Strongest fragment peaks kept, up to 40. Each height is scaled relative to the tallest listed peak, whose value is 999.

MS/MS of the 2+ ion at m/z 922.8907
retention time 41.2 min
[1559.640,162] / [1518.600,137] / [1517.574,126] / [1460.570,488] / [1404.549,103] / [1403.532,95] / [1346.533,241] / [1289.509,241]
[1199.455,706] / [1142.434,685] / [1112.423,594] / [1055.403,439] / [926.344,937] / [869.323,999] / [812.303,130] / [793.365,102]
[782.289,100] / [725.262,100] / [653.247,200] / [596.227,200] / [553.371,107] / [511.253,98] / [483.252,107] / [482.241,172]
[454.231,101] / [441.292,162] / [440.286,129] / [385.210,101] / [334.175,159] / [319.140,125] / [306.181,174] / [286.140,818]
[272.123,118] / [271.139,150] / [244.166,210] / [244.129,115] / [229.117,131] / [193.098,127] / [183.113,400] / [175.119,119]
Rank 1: (+57.02)-LDVGNFSWGSEC(+57.02)C(+57.02)TR
Estimated confidence: low
Competing matches: LD(+57.02)VGNFSWGSEC(+57.02)C(+57.02)TR - very low
Positional isomers that this scan does not fully resolve.
Fragment annotation (first sequence): 175.12 y1, 271.14 int(VGN), 272.12 int(DVG), 286.14 b2, 319.14 int(GNF), 385.21 b3, 596.23 y4, 812.30 y6, 869.32 y7, 1055.40 y8, 1142.43 y9, 1289.51 y10, 1460.57 y12, 1559.64 y13

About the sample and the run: Sample source (organism): Homo sapiens. The sample: strain: HEK293T; material: cells; treatment: paclitaxel (mitotic arrest); time: mitosis; medium: DMEM with 10% fetal bovine serum; extract: anti-FLAG immunoprecipitation, in-gel digest. The digesting enzyme was trypsin. The instrument was Q Exactive HF, and the fragmentation method was HCD.